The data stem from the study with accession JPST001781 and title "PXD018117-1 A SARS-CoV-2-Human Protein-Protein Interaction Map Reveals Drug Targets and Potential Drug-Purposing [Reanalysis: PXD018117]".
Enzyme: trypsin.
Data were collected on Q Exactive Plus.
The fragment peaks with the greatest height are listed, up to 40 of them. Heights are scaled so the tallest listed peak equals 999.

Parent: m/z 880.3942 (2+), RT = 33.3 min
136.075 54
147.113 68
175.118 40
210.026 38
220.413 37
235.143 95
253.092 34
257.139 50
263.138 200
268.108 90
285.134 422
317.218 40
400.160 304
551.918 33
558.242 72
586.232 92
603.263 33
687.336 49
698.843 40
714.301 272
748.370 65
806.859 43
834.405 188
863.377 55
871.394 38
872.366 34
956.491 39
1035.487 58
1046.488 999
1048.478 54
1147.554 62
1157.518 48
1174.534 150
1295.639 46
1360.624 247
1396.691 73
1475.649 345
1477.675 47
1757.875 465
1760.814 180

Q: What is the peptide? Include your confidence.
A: FHDWQPDFTPENAR
Confidence: high
Next best: none found

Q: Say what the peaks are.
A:
ion	m/z
y1	175.118
internal-HD	253.092
a2	257.139
b2	285.134
b3	400.160
y6	687.336
b5	714.301
y13^2	806.859
y7	834.405
parent-H2O^2	871.394
y9	1046.488
y10-NH3	1157.518
y10	1174.534
y11	1360.624
y12	1475.649

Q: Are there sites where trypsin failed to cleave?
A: Zero missed sites.

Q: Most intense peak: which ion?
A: Ion y9 is the peak at m/z 1046.488: the last 9 residues (PDFTPENAR), charge 1+.

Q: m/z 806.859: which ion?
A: The peak at m/z 806.859 is assigned to y13^2, which represents the last 13 residues (HDWQPDFTPENAR), charge 2+.